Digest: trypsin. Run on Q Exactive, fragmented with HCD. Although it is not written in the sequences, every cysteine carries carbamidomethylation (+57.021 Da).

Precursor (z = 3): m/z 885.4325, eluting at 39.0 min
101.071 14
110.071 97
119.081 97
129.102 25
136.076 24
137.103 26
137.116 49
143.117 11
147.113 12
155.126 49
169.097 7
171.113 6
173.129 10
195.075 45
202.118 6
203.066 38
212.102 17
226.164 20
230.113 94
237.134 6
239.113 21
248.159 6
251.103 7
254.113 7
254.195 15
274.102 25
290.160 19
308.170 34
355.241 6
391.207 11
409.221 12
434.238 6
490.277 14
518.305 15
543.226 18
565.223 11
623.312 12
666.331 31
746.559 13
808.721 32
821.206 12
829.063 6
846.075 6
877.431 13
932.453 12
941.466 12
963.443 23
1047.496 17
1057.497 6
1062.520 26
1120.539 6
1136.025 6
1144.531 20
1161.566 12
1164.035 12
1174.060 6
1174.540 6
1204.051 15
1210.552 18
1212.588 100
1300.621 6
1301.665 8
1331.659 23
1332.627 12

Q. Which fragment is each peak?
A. 155.13 (y1); 254.20 (y2); 355.24 (y3); 518.31 (y4); 963.44 (y9); 1062.52 (y10); 1161.57 (y11); 1174.06 (y21++); 171.11 (b2); 308.17 (b3); 409.22 (b4); 623.31 (b6); 1057.50 (b10); 137.12 (y1-H2O); 290.16 (b3-H2O); 391.21 (b4-H2O); 490.28 (b5-H2O); 143.12 (a2); 110.07 (immonium H); 136.08 (immonium Y)

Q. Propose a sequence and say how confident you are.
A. AVHTVDFTADK[Label:13C(6)15N(2)]YHVVSGADDYTVK[Label:13C(6)15N(2)] [0.90]

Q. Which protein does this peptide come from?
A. U3 small nucleolar RNA-associated protein 15 homolog (UTP15, Q8TED0), residues 124 to 147.

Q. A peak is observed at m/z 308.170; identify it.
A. Peak at m/z 308.170, assigned b3: the first 3 residues (AVH), charge 1+.